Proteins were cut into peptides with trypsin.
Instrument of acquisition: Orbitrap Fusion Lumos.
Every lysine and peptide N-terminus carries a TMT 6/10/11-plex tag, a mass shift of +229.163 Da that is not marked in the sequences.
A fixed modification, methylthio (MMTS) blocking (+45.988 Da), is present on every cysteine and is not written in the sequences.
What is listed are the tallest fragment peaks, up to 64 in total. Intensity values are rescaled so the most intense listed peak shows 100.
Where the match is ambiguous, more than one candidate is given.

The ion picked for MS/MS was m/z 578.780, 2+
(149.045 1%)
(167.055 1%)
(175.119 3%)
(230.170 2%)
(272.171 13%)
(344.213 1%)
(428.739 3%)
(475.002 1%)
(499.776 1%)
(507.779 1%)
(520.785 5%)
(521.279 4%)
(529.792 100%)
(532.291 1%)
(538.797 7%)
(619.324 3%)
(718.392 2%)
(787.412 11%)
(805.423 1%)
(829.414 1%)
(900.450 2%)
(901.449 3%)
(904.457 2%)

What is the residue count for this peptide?
The peptide has 8 residues.

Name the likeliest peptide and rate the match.
1. NTSSVS(+79.97)PR [99%]

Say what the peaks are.
- precursor-H3PO4^2+, 529.792
- y2, 272.171
- b6-H3PO4, 787.412
- b4, 619.324
- y1, 175.119
- whole tag, 230.170
- b5, 718.392
- b3, 532.291
- b1, 344.213

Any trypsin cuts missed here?
It has none.

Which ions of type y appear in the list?
y1 and y2.

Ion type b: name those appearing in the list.
b1, b3, b4 and b5.